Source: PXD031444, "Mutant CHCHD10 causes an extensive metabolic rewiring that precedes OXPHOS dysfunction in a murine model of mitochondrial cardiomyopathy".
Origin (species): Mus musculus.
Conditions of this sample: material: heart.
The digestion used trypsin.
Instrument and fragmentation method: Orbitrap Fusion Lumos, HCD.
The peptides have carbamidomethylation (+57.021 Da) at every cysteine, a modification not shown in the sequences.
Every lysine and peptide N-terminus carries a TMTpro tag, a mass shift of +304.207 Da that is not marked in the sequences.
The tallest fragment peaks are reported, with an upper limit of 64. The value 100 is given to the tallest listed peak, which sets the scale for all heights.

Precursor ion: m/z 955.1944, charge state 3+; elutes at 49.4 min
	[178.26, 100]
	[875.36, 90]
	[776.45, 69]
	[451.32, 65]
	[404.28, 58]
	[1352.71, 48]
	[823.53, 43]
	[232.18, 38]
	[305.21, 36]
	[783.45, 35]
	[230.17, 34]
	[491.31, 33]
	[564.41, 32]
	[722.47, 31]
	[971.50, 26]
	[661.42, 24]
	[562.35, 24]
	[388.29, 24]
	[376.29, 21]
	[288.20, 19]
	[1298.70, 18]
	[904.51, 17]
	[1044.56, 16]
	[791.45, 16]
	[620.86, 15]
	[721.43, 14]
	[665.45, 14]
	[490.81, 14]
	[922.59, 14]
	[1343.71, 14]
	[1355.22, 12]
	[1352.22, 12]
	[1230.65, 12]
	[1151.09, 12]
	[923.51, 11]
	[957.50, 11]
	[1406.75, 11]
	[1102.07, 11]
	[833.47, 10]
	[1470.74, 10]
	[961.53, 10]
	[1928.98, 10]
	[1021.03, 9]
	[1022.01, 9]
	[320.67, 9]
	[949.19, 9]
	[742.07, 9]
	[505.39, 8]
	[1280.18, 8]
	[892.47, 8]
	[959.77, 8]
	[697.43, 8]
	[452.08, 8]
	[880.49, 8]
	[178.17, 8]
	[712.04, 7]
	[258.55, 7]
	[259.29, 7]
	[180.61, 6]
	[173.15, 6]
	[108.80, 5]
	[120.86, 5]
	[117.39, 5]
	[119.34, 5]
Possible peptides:
#1 VSAVN(+0.98)GAGKGDSCEVTGTIK	99%
Modified residues: deamidation on N5
Elemental formula: C103[13C]21H210N26[15N]6O41S
Theoretical neutral mass: 2862.5579 Da
Precursor mass error: +1.2 ppm
Matched intensity: 50%
Cleavages seen: 16 of 19
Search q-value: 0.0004
From protein: Titin (Ttn, A2ASS6)
Residues: 30117-30136
Taxon: Mus musculus
Measured neutral mass: 2862.561 Da
Residues the ladder does not order: G10-D11, S12-E14
Fragment matches:
* 305.21 = whole tag
* 376.29 = a1
* 404.28 = b1
* 451.32 = y1
* 491.31 = b2
* 562.35 = b3
* 564.41 = y2
* 661.42 = b4
* 665.45 = y3
* 697.43 = b9^2
* 722.47 = y4
* 776.45 = b5
* 783.45 = b11^2
* 823.53 = y5
* 833.47 = b6
* 904.51 = b7
* 922.59 = y6
* 949.19 = precursor-18^3
* 961.53 = b8
* 971.50 = b14^2
* 1021.03 = b15^2
* 1044.56 = y15^2
* 1102.07 = y16^2
* 1230.65 = y19^2
* 1298.70 = y9
* 1470.74 = y11